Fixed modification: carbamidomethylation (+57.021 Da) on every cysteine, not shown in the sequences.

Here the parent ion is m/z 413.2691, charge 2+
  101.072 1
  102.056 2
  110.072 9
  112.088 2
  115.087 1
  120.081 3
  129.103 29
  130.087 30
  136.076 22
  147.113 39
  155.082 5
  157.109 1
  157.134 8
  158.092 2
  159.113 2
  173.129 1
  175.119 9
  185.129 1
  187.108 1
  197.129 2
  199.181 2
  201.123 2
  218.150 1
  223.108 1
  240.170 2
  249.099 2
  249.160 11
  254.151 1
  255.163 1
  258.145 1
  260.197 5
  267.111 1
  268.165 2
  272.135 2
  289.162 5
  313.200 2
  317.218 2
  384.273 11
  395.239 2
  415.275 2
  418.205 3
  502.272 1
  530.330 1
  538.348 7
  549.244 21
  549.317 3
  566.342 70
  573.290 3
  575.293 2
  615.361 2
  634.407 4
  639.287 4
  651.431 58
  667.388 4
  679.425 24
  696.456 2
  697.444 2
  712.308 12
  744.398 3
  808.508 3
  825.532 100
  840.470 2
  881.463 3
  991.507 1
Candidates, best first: {"RGVVPGIK": "probable"}
Modified residues: none
Molecular formula: C37H68N12O9
Precursor error: +0.5 ppm
Share of listed intensity explained: 66%
Bond coverage: 4 of 7
From protein: Fructose-bisphosphate aldolase, glycosomal (ALD, P07752)
Location: 110-117
Measured neutral mass: 824.524 Da
Residues the ladder does not order: R1-V3, V4-P5
Assigned peaks: 147.113 y1 | 260.197 y2 | 317.218 y3 | 313.200 b3 | 255.163 b5 2+ | 566.342 b6 | 679.425 b7 | 129.103 y1-H2O | 130.087 y1-NH3 | 395.239 b4-NH3 | 549.317 b6-NH3 | 538.348 a6 | 651.431 a7 | 825.532 precursor | 254.151 internal VPG | 268.165 internal PGI | 112.088 imm. R-NH3

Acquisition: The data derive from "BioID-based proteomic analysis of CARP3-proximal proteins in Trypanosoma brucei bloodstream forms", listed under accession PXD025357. Species of origin: Trypanosoma brucei. Recorded for this sample: material: cells; time: bloodstream form. Cleaved with trypsin. Mass spectrometer: Q Exactive. Charge deconvolution was applied to those fragments whose charge was readable.